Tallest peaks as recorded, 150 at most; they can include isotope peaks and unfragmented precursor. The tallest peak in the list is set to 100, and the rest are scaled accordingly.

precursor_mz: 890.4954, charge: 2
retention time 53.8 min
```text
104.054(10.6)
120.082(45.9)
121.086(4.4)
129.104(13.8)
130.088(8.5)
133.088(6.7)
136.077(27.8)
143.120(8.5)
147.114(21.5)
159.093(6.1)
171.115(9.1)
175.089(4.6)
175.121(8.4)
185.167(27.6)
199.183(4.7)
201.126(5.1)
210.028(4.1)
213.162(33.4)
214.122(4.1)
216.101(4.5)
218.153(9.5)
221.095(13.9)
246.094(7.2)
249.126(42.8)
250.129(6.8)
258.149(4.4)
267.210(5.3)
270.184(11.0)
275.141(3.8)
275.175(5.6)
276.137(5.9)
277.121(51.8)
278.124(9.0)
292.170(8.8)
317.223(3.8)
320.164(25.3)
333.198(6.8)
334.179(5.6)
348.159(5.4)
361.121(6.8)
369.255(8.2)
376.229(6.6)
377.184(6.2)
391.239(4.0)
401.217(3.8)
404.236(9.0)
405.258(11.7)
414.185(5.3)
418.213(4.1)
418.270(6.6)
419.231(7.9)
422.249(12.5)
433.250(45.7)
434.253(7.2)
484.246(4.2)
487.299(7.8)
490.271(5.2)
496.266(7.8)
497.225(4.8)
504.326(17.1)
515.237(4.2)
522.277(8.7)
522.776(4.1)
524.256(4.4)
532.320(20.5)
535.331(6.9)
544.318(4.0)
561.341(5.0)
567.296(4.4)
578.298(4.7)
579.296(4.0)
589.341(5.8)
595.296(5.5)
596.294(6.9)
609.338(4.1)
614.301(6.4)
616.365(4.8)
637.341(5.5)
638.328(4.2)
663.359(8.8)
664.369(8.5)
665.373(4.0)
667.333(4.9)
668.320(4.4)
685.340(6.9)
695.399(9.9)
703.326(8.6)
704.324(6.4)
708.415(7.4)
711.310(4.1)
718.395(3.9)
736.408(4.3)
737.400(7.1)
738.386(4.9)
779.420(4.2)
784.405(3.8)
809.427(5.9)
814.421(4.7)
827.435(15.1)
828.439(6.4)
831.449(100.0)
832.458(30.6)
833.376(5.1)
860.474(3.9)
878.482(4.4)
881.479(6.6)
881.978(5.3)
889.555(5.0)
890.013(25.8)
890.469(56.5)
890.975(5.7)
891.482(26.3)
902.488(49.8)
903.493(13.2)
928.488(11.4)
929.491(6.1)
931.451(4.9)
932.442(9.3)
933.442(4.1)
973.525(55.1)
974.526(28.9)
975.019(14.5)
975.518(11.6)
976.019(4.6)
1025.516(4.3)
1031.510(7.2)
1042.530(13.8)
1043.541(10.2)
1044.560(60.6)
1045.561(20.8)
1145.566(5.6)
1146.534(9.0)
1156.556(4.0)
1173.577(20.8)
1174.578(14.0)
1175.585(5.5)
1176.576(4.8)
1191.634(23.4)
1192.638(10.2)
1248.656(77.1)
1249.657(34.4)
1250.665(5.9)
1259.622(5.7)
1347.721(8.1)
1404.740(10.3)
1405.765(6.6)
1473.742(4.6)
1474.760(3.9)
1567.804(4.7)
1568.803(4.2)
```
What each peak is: 147.114 -> y1 | 218.153 -> y2 | 317.223 -> y3 | 418.270 -> y4 | 663.359 -> y6 | 831.449 -> y8 | 902.488 -> y9 | 973.525 -> y10 | 1044.560 -> y11 | 1191.634 -> y12 | 1347.721 -> y14 | 1404.740 -> y15 | 1567.804 -> y16 | 784.405 -> y16++ | 213.162 -> b2 | 376.229 -> b3 | 433.250 -> b4 | 532.320 -> b5 | 589.341 -> b6 | 736.408 -> b7 | 878.482 -> b9 | 1248.656 -> b13 | 129.104 -> y1-H2O | 130.088 -> y1-NH3 | 201.126 -> y2-NH3 | 814.421 -> y8-NH3 | 718.395 -> b7-H2O | 860.474 -> b9-H2O | 185.167 -> a2 | 405.258 -> a4 | 504.326 -> a5 | 708.415 -> a7 | 881.479 -> parent-H2O++ | 143.120 -> int VA-CO | 171.115 -> int VA | 214.122 -> int GVG | 216.101 -> int NT | 221.095 -> int YG | 246.094 -> int MN | 276.137 -> int GFA | 320.164 -> int VYG | 377.184 -> int YGVG | 414.185 -> int PAMN | 419.231 -> int VYGV | 515.237 -> int PAMNT | 614.301 -> int PAMNTV | 104.054 -> M immonium | 120.082 -> F immonium | 136.077 -> Y immonium | 121.086 -> F immonium isotope | 434.253 -> b4 isotope | 832.458 -> y8 isotope | 881.978 -> parent-H2O++ isotope | 903.493 -> y9 isotope | 974.526 -> y10 isotope | 1045.561 -> y11 isotope | 1192.638 -> y12 isotope | 1249.657 -> b13 isotope | 1250.665 -> b13 2nd isotope | 1568.803 -> y16 isotope
Best match: LVYGVGFAAAPAMNTVAK
Confidence: fairly confident
Alternatives: n/a
Modified residues: none
Monoisotopic mass: 1778.9389 Da
Precursor error: +21.0 ppm
Explained intensity: 57%
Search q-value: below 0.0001
Precursor neutral mass: 1778.976 Da
Residues whose order the peaks leave open: L1-V2, P11-A12

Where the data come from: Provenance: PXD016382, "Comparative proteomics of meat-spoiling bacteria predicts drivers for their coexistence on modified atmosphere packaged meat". Experimental condition: material: bacterial cells; medium: meat simulation medium; time: exponential growth phase. Digestion was done with trypsin. The instrument was Q Exactive HF-X, and the fragmentation method was HCD.